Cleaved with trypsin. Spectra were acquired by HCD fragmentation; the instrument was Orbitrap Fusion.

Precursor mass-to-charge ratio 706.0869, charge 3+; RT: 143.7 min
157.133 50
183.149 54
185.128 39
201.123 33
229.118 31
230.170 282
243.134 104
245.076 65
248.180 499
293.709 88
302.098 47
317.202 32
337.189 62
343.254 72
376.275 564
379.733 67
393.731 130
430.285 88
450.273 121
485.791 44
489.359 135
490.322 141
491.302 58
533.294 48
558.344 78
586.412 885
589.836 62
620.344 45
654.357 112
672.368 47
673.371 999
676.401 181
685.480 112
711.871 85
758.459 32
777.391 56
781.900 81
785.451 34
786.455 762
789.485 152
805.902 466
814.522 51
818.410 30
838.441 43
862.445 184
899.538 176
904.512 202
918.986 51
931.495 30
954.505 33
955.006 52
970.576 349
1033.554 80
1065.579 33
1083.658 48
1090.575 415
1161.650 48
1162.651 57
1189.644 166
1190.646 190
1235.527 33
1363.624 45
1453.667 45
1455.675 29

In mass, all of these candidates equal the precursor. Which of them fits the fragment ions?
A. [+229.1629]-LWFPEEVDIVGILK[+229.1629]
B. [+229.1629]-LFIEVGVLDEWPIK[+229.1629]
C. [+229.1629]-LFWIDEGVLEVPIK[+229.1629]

C. Matched fragment ions of the b and y series: 4 for A, 6 for B and 14 for C.

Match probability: 99%
Fragment assignments:
230.170,intact tag
293.709,y3²⁺
302.098,DEG internal
343.254,b1
376.275,y1
489.359,y2
490.322,b2
586.412,y3
676.401,b3
685.480,y4
789.485,b4
814.522,y5
904.512,b5
1033.554,b6
1090.575,b7
1161.650,a8
1162.651,a8 isotope
1189.644,b8
1190.646,b8 isotope